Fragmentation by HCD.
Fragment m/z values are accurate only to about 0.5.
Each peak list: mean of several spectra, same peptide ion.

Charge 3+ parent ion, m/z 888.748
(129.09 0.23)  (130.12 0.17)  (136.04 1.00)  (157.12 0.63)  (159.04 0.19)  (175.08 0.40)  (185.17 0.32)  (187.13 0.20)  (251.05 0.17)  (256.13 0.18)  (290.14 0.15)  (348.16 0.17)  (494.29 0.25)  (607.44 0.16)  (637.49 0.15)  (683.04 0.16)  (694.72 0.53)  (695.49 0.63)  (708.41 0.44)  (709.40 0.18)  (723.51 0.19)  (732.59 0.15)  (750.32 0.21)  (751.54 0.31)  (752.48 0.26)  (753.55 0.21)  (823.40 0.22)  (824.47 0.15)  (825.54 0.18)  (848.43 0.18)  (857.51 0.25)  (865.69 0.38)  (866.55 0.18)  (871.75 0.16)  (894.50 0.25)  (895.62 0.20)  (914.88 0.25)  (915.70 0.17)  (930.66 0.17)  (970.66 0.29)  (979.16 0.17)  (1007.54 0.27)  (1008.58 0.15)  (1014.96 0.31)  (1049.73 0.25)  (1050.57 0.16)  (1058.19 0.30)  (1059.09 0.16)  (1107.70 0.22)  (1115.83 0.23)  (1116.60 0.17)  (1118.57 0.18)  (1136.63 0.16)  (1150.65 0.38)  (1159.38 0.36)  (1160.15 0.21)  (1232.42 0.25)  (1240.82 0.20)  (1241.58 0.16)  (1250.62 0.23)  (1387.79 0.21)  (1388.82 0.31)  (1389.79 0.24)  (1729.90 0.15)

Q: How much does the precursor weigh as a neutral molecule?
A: Applying (m/z − 1.00728) × 3 yields 2663.222 Da.

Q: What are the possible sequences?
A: AIYSDSAQVNNGGHNELADTLGFDR
Chance of being right: 0.99

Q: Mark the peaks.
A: 136.04 imm(Y) | 157.12 y1-H2O or a2 | 175.08 y1 | 185.17 b2 | 290.14 y2 | 348.16 b3 | 494.29 y4 | 607.44 y5 | 694.72 y12(2+) | 708.41 y6 or b7 | 751.54 y14(2+) | 823.40 y7 | 824.47 y7 M+1 | 865.69 y16(2+) | 894.50 y8 | 914.88 y17(2+) | 979.16 y18(2+) or b19(2+) | 1007.54 y9 | 1008.58 y9 M+1 | 1014.96 y19(2+) | 1058.19 y20(2+) | 1115.83 y21(2+) | 1118.57 y10-H2O | 1136.63 y10 | 1159.38 y22(2+) | 1240.82 y23(2+) | 1250.62 y11 | 1387.79 y12 | 1729.90 y16